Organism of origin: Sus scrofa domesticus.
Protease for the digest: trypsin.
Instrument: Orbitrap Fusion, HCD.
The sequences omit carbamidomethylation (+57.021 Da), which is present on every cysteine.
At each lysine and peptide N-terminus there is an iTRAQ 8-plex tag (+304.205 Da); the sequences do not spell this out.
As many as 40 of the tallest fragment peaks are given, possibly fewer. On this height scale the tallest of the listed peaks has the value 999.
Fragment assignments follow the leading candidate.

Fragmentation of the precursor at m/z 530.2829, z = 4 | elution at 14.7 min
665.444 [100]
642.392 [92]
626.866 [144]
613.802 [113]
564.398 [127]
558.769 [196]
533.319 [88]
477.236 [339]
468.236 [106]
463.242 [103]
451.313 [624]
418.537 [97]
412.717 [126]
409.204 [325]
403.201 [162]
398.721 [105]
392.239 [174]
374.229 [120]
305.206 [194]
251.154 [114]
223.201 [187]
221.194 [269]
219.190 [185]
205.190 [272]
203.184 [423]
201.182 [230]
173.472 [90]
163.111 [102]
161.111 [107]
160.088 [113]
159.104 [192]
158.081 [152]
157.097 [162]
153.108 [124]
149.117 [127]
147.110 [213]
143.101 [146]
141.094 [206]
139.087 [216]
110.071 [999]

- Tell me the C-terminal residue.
  K, lysine.

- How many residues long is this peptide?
  It contains 13 residues.

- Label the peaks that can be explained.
  451.313 (y1 +K), 564.398 (y2 +I), 665.444 (y3 +T), 392.239 (b1 +S), 412.717 (b5++), 477.236 (b6++ +E), 558.769 (b7++ +Y), 418.537 (b8+++ +H), 468.236 (b6-H2O++), 110.071 (H immonium)

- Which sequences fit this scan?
  1) SHGTHEYHAETIK (confidence 0.99)

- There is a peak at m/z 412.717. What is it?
  That's b5++ at m/z 412.717, in other words the first 5 residues (SHGTH), charge 2+.

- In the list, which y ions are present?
  y1, y2 and y3.

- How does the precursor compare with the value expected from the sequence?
  The m/z calculates to 530.2852, so the error is -4.3 ppm.

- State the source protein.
  Pyruvate kinase (PKM, A0A0B8S031), residues 77 to 89.